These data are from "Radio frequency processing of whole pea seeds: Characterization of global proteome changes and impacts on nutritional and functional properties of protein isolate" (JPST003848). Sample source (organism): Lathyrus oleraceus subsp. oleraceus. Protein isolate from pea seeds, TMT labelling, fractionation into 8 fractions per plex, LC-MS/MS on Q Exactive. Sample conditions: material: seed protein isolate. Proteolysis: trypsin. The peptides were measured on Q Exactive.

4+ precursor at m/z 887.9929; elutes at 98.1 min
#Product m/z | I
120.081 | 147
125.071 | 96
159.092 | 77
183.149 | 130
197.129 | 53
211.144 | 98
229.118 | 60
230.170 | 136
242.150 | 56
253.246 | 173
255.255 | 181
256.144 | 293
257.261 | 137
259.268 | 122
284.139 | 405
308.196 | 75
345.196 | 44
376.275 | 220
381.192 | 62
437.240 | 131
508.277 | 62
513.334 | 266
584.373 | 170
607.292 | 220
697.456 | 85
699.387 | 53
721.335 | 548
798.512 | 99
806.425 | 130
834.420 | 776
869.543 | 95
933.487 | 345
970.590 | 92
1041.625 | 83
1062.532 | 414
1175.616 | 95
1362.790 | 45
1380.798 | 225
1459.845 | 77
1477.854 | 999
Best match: (+229.16)-DFDNIVELQFGAPWPLPPLEATATLAHK(+229.16)
Chance of being right: 90%
Elemental formula: C161[13C]8H256N36[15N]2O45; Calculated monoisotopic mass: 3547.9121 Da; Precursor mass error: +8.6 ppm; Share of listed intensity explained: 88%; Bonds covered: 16 of 27; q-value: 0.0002; Neutral mass: 3547.942 Da
Fragment annotation: 120.081 [imm. F] | 159.092 [imm. W] | 183.149 [internal PL-CO] | 211.144 [internal PL] | 229.118 [internal VE] | 230.170 [whole tag] | 242.150 [internal LQ] | 256.144 [internal PW-CO] | 284.139 [internal PW] | 308.196 [internal PLP] | 345.196 [b1] | 376.275 [y1] | 381.192 [internal PWP] | 437.240 [internal PPLE] | 508.277 [internal PPLEA] | 513.334 [y2] | 584.373 [y3] | 607.292 [b3] | 697.456 [y4] | 721.335 [b4] | 806.425 [a5] | 834.420 [b5] | 869.543 [y6] | 933.487 [b6] | 970.590 [y7] | 1041.625 [y8] | 1062.532 [b7] | 1175.616 [b8] | 1362.790 [y11-H2O] | 1380.798 [y11] | 1459.845 [y12-H2O] | 1477.854 [y12]